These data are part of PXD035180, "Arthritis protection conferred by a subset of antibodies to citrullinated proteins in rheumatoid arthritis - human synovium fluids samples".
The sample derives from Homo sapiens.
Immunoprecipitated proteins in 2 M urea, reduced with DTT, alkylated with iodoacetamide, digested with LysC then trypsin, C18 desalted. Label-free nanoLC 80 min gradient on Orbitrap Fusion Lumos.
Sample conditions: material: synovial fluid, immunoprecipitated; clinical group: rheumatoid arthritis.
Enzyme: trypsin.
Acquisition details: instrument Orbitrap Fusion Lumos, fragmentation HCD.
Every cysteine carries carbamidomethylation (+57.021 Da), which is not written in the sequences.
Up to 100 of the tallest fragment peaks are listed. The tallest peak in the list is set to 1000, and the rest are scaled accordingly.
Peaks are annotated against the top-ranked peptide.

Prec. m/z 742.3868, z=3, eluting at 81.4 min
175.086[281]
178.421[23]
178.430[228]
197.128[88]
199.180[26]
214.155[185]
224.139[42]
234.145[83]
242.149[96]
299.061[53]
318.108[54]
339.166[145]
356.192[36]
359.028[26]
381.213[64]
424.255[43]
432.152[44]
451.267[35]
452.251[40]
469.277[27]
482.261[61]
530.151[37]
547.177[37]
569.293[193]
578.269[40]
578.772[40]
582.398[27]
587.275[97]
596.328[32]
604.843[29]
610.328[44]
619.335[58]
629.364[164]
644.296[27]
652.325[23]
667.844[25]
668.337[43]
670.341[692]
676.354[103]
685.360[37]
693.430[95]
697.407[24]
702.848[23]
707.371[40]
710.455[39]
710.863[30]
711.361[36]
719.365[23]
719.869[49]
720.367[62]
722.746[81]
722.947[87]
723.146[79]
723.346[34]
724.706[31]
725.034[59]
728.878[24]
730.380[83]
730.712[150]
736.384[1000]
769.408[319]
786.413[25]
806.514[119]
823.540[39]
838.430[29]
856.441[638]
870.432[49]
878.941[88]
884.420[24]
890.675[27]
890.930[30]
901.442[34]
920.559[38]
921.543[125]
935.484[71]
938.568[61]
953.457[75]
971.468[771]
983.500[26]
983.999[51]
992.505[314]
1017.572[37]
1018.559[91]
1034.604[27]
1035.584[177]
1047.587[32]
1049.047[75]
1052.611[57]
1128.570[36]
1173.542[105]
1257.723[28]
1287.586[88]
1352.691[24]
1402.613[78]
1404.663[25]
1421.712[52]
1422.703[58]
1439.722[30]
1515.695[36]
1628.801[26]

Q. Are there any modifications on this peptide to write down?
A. Yes, as follows: oxidation on W10.

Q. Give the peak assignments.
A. y2 +SK at 234.145, y3 +F at 381.213, y4 +T at 482.261, y5 +S at 569.293, y6 +T at 670.341, y7 +V at 769.408, y8 +S at 856.441, y9 +D at 971.468, y10 +W(+15.99) at 1173.542, y10(2+) at 587.275, y11 +N at 1287.586, y11(2+) at 644.296, y12 +D at 1402.613, y13 +L at 1515.695, y15(2+) +KL at 878.941, y16(2+) +L at 935.484, y17(2+) +N at 992.505, y18(2+) +L at 1049.047, b2 +QL at 242.149, b3 +N at 356.192, b4 +L at 469.277, b6 +KL at 710.455, b7 +L at 823.540, b8 +D at 938.568, b9 +N at 1052.611, b11(2+) +W(+15.99)D at 685.360, b12(2+) +S at 728.878, y6-H2O at 652.325, y8-H2O at 838.430, y9-H2O at 953.457, y10-H2O(2+) at 578.269, y15-NH3(2+) at 870.432, y17-H2O(2+) at 983.500, y17-NH3(2+) at 983.999, b2-H2O at 224.139, b3-NH3 at 339.166, b4-H2O at 451.267, b4-NH3 at 452.251, b6-NH3 at 693.430, b7-NH3 at 806.514, b8-H2O at 920.559, b8-NH3 at 921.543, b9-H2O at 1034.604, b9-NH3 at 1035.584, b10-NH3(2+) at 619.335, b11-NH3 at 1352.691, b11-H2O(2+) at 676.354, b12-NH3 at 1439.722, b12-H2O(2+) at 719.869, b12-NH3(2+) at 720.367, a2 at 214.155, p-H2O(3+) at 736.384, internal-W(+15.99)D at 318.108, internal-DNW(+15.99) at 432.152, internal-DNW(+15.99)D at 547.177, y10-H2O(2+) M+1 at 578.772

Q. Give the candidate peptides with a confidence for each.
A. QLNLKLLDNW(+15.99)DSVTSTFSK, probable

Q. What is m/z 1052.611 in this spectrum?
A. The annotation at m/z 1052.611 is b9, which stands for the first 9 residues (QLNLKLLDN), charge 1+.

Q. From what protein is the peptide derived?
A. Apolipoprotein A-I (APOA1, P02647), residues 65 to 83.

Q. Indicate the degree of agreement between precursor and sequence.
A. Calc. m/z 742.3865, error +0.5 ppm.

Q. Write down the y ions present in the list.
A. y2, y3, y4, y5, y6, y7, y8, y9, y10, y11, y12, y13, y15, y16, y17 and y18.